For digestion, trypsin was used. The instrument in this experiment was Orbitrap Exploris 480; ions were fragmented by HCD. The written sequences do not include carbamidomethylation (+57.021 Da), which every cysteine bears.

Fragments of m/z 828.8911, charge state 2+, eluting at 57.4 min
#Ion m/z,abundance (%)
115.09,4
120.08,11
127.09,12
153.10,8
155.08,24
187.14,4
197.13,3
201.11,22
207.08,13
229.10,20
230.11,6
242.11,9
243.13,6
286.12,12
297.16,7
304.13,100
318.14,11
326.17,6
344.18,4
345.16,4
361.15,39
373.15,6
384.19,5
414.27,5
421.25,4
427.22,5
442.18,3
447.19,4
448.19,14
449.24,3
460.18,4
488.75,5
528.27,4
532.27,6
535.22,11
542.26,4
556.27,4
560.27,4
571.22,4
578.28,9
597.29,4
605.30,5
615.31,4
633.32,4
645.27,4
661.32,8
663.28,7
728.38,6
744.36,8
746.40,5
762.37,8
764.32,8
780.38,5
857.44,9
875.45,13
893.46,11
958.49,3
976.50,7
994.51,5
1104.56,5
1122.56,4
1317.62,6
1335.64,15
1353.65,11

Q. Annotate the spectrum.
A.
  207.08 y(2)+ +MG
  304.13 y(3)+ +P
  361.15 y(4)+ +G
  448.19 y(5)+ +S
  535.22 y(6)+ +S
  663.28 y(7)+ +Q
  764.32 y(8)+ +T
  449.24 b(4)+
  578.28 b(5)+ +E
  780.38 b(7)+ +TT
  893.46 b(8)+ +L
  994.51 b(9)+ +T
  1122.56 b(10)+ +Q
  1353.65 b(13)+ +SSG
  286.12 y(3)-H2O+
  645.27 y(7)-H2O+
  318.14 b(3)-H2O+
  560.27 b(5)-H2O+
  661.32 b(6)-H2O+
  762.37 b(7)-H2O+
  875.45 b(8)-H2O+
  976.50 b(9)-H2O+
  1104.56 b(10)-H2O+
  1335.64 b(13)-H2O+
  421.25 a(4)+
  127.09 internal GP-CO
  155.08 internal GP
  201.11 internal PM-CO
  229.10 internal PM
  230.11 internal TQ
  242.11 internal SGP
  243.13 internal LE
  326.17 internal TLE-H2O
  344.18 internal TLE
  373.15 internal SGPM
  120.08 imm(F)

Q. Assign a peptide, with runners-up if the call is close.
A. FSTLETTLTQSSGPMG
Certainty: firm, 99%